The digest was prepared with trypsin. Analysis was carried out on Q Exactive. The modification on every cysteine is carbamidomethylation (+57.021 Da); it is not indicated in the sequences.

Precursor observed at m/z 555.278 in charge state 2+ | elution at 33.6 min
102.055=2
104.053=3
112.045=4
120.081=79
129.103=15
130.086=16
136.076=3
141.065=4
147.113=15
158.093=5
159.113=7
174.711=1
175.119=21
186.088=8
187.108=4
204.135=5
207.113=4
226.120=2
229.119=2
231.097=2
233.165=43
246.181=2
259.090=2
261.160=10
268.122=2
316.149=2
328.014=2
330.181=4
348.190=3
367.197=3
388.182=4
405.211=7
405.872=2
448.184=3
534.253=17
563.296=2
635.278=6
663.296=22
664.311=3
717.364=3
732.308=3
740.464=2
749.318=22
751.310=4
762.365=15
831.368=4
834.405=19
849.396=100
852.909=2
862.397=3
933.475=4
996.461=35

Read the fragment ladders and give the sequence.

Precursor (2+) at m/z 555.278: neutral mass 1108.541 Da.

y ions read from the C-terminal end; the starting point is water plus a proton (19.018):
y1 175.119: +156.101 = R
y3 405.211: +230.092 = possibly E + T, or M + V (order not shown)
y4 534.253: +129.042 = E
y5 663.296: +129.043 = E
y6 762.365: +99.069 = V
y7 849.396: +87.031 = S
y8 996.461: +147.065 = F
From the end of the y ladder to the whole peptide (MH+): 113.09 = L/I

With a proton (1.007) as the starting point, the b ladder from the N-terminus reads:
b2 261.160: +260.153 = possibly F + L/I (order not shown)
b3 348.190: +87.030 = S

Together the steps give LFSVEE[230.092]R, with each open stretch written as its mass. L stands for leucine or isoleucine, which have the same mass.

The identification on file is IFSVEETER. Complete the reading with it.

Gap 230.092 -> TE (230.090)
Peptide mass: 1108.540 Da (calculated).

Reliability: 0.99
Peak labels:
mz,ion
849.40,y7
120.08,imm(F)
233.17,a2
996.46,y8
663.30,y5
175.12,y1
534.25,y4
762.37,y6
261.16,b2
405.21,y3
159.11,int(SV-CO)
158.09,y1-NH3
330.18,b3-H2O
388.18,y3-NH3
187.11,int(SV)
348.19,b3
231.10,int(ET)
229.12,int(VE)
316.15,int(SVE)
102.06,imm(E)